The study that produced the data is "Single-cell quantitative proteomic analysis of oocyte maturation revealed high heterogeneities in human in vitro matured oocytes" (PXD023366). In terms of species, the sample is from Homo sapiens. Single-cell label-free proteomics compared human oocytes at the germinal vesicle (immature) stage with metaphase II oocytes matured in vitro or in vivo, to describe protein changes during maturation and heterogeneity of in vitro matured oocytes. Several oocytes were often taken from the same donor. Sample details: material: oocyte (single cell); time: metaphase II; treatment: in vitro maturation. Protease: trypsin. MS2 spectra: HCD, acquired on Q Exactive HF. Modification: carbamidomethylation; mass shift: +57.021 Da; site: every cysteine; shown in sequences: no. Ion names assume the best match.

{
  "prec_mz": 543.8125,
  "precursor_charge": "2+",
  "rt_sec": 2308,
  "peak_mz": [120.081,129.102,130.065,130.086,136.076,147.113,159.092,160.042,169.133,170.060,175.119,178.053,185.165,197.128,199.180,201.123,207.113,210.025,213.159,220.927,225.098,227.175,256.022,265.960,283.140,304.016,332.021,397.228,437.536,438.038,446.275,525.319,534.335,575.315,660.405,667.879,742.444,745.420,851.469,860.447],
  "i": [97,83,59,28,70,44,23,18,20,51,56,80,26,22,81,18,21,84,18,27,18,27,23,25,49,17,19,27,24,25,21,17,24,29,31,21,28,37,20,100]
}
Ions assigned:
175.119: y1
446.275: y4
575.315: y5
745.420: y7
860.447: y8
227.175: b2
199.180: a2
Top hit: LLDGLEVTAR
Match probability: 0.99
PTMs: none; Elemental formula: C47H83N13O16; Calculated mass: 1085.6081 Da; Share of listed intensity explained: 23%; Bond coverage: 5 of 9; Source protein: Striatin-interacting protein 1 (STRIP1, Q5VSL9); Organism: Homo sapiens; Order taken from the database: G4-L5, V7-A9